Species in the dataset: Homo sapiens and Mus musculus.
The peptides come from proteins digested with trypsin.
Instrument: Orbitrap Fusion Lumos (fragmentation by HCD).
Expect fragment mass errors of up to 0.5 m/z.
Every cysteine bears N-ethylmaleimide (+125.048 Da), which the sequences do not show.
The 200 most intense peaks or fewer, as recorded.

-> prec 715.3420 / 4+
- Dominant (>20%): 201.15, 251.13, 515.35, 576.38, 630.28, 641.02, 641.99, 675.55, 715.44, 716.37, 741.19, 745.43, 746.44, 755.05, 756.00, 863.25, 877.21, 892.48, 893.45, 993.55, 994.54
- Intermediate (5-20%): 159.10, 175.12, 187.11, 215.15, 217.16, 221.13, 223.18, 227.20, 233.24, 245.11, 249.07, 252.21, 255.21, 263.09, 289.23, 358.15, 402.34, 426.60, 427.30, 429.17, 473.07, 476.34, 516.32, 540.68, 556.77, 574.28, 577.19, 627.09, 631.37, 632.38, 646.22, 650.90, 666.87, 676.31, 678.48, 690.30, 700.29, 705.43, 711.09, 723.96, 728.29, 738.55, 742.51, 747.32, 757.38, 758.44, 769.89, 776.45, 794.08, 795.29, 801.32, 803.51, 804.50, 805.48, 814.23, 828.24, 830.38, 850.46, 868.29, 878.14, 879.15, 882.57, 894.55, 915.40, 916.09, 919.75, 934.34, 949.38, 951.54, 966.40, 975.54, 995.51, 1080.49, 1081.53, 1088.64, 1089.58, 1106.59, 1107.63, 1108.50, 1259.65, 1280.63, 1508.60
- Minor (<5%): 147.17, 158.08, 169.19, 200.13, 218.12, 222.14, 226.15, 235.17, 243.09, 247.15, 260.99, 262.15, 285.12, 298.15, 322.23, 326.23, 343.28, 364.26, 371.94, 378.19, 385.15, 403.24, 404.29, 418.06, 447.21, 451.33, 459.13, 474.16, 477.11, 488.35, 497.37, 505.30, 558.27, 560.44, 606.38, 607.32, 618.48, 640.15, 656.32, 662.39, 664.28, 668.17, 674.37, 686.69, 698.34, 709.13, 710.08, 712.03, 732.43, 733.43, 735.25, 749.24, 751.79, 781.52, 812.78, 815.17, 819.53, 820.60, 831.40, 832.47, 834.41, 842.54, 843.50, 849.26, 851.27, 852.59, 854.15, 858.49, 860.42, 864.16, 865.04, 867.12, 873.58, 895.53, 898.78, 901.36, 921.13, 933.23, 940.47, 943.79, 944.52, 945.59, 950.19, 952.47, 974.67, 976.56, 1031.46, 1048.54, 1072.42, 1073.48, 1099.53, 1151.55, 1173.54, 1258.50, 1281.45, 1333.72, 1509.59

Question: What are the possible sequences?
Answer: HLAEYTHVEAECPFLTFDDLLNR
Probability: 99%
Other contenders: none

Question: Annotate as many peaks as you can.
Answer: 175.12 (y1+), 289.23 (y2+), 402.34 (y3+), 515.35 (y4+), 630.28 (y5+), 745.43 (y6+), 892.48 (y7+), 993.55 (y8+), 1106.59 (y9+), 251.13 (b2+), 322.23 (b3+), 451.33 (b4+), 951.54 (b8+), 1080.49 (b9+), 540.68 (b9++), 1151.55 (b10+), 576.38 (b10++), 1280.63 (b11+), 641.02 (b11++), 1508.60 (b12+), 755.05 (b12++), 877.21 (b14++), 728.29 (y6-NH3+), 975.54 (y8-H2O+), 1088.64 (y9-H2O+), 666.87 (y11-H2O++), 834.41 (b7-H2O+), 223.18 (a2+), 803.51 (b13++ or y19+++), 711.09 (prec-H2O++++), 403.24 (y3+ iso1), 516.32 (y4+ iso1), 631.37 (y5+ iso1), 746.44 (y6+ iso1), 893.45 (y7+ iso1), 952.47 (b8+ iso1), 976.56 (y8-H2O+ iso1), 994.54 (y8+ iso1), 1107.63 (y9+ iso1), 1281.45 (b11+ iso1), 1509.59 (b12+ iso1)

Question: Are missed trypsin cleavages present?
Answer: None present.